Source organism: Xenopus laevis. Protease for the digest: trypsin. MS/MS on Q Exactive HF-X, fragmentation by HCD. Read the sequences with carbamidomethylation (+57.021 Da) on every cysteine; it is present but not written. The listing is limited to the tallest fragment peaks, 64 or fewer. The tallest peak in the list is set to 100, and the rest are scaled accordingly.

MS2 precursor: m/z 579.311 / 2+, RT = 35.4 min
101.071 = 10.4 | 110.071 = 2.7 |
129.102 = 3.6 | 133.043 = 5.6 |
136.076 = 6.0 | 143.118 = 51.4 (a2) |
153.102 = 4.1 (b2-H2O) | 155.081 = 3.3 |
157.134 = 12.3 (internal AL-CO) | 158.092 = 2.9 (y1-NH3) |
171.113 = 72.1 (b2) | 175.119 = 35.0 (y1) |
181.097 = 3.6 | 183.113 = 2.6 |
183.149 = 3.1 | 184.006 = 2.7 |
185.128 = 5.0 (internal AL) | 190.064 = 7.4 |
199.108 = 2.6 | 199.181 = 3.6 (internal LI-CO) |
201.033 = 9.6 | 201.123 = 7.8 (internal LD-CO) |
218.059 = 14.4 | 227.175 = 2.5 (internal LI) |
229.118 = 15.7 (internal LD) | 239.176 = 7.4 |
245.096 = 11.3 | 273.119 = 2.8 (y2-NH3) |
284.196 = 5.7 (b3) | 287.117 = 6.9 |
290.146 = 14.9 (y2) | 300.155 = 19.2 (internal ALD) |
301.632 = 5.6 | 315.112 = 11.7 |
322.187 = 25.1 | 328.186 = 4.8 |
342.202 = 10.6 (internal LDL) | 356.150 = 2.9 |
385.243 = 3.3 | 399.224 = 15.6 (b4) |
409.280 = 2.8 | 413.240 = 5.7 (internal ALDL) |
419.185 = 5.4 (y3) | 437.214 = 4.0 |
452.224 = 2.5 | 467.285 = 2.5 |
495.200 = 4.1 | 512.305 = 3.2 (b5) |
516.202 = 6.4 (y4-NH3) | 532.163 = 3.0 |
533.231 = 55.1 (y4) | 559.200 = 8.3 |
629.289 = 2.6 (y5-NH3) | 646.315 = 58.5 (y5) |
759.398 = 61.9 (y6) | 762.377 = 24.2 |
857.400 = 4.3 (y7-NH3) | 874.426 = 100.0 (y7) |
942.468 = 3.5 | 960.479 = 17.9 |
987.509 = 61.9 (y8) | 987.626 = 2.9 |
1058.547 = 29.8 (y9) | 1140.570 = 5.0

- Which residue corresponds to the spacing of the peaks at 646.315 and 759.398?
  The gap amounts to 113.083; the matching residue is leucine or isoleucine (L/I) at residue mass 113.084.

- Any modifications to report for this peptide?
  No, none.

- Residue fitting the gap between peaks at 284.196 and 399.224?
  The gap equals 115.028 and corresponds to aspartate (D), which has a residue mass of 115.027.

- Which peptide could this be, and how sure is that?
  VALDLINEDR, probability 99%